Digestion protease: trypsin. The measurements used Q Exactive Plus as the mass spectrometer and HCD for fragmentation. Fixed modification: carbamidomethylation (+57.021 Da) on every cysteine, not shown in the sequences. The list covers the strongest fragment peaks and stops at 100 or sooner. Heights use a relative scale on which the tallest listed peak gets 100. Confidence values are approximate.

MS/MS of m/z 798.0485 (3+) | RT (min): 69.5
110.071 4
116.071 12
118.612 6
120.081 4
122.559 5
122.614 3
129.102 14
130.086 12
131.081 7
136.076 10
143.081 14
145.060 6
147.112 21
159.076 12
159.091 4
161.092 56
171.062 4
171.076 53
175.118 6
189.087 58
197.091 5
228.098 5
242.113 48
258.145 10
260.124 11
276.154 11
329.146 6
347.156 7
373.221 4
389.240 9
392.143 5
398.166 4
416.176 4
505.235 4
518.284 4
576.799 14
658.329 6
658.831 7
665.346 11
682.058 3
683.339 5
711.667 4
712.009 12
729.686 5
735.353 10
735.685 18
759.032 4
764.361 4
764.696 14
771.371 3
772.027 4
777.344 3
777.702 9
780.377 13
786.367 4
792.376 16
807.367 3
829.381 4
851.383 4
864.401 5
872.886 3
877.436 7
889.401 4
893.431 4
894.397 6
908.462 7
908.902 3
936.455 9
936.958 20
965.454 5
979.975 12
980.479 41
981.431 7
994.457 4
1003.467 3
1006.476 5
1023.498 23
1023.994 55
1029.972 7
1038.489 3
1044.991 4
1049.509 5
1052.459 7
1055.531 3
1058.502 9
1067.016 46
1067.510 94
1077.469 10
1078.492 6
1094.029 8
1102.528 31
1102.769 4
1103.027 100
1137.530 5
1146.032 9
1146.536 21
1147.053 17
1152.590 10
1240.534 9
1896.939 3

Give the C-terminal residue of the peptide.
Lysine (K).

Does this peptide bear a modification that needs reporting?
None to report.

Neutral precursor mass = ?
The expression (m/z − 1.00728) × 3 evaluates to 2391.124 Da.

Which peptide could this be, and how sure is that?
{"TSASSSSSRPEYPFKDFEIEK": 0.99}

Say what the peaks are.
120.081 is F immonium, 129.102 is y1-H2O, 130.086 is y1-NH3, 131.081 is int. SA-CO, 136.076 is Y immonium, 147.112 is y1, 159.076 is int. SA, 161.092 is a2, 171.076 is b2-H2O, 189.087 is b2, 242.113 is b3-H2O, 258.145 is y2-H2O, 260.124 is b3, 276.154 is y2, 329.146 is b4-H2O, 347.156 is b4, 373.221 is int. PFK, 389.240 is y3, 392.143 is int. DFE, 416.176 is b5-H2O, 518.284 is y4, 576.799 is y9 2+, 658.329 is y10 2+, 658.831 is y10 2+ isotope, 665.346 is y5, 735.353 is y19 3+, 735.685 is y19 3+ isotope, 764.361 is y20 3+, 771.371 is y12 2+, 780.377 is y6, 792.376 is precursor-NH3 3+, 851.383 is b9, 864.401 is b16 2+, 908.462 is y7, 936.455 is y15 2+, 936.958 is y15 2+ isotope, 979.975 is y16 2+, 1023.498 is y17 2+, 1055.531 is y8, 1058.502 is y18-NH3 2+, 1067.016 is y18 2+, 1067.510 is y18 2+ isotope, 1077.469 is b11, 1094.029 is y19-NH3 2+, 1102.528 is y19 2+, 1137.530 is y20-NH3 2+, 1146.032 is y20 2+, 1146.536 is y20 2+ isotope, 1152.590 is y9, 1240.534 is b12